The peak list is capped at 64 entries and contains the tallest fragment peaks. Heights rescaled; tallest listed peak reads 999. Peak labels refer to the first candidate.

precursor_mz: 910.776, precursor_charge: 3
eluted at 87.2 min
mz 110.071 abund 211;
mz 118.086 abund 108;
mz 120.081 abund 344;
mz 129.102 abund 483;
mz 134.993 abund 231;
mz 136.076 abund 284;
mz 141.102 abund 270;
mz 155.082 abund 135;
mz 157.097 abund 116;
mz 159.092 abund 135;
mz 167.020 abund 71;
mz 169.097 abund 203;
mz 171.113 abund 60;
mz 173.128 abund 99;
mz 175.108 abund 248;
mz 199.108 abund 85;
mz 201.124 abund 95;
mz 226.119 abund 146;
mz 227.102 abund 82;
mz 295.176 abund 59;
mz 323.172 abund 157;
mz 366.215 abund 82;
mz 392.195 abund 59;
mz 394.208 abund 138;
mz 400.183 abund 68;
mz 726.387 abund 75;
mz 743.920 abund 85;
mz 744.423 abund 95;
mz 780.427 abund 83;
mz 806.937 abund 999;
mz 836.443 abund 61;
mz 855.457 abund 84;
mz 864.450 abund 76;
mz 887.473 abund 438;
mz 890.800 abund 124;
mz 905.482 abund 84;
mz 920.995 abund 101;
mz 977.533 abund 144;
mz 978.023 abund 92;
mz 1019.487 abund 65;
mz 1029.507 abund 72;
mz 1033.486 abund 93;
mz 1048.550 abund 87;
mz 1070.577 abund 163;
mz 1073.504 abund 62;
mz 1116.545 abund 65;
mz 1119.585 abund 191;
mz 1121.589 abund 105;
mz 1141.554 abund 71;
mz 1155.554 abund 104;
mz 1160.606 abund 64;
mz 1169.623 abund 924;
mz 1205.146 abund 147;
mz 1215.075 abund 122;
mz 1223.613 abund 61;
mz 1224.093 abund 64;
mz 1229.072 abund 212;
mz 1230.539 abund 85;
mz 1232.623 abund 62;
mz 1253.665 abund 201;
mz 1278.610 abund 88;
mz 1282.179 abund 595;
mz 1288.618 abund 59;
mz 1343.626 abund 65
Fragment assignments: y1 (118.086), y2 (175.108), y11 (1288.618), y19++ (1116.545), b2 (157.097), b4 (400.183), b11 (1230.539), b12 (1343.626), b18++ (1033.486), b21++ (1229.072), b22++ (1278.610), y21-NH3++ (1215.075), a2 (129.102), PFF internal (392.195), imm(H) (110.071), imm(F) (120.081)
Sequences that fit:
1) VGQDVEGERMEIVELEDHPFFVGV (0.90)
Mods: none; Theoretical neutral mass: 2729.3007 Da; Backbone bonds with an ion: 10 of 23; Organism: Homo sapiens; Precursor neutral mass: 2729.306 Da; Order taken from the database: V1-G2, Q3-D4, E6-E11, E14-H18, P19-F21

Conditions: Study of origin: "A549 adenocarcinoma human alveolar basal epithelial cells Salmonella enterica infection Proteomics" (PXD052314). Species in the dataset: Escherichia coli and Homo sapiens. Sample conditions: strain: A549; material: cells. No digest: the peptides were measured without adding a protease. MS/MS on Orbitrap Exploris 480, fragmentation by HCD.